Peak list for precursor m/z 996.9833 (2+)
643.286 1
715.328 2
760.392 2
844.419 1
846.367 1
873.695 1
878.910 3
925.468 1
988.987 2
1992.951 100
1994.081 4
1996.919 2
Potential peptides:
1. VHGYDAAPIHGDLDQTQR, 0.60
Measured neutral mass: 1991.952 Da
Matched peaks:
760.392,y6
878.910,y16++
643.286,b6
1992.951,parent

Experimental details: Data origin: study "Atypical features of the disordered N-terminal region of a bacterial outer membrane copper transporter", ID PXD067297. Species sampled: Caulobacter vibrioides NA1000. Conditions of this sample: strain: NA1000; medium: PYE. Protease for the digest: trypsin. These spectra were measured on timsTOF Pro.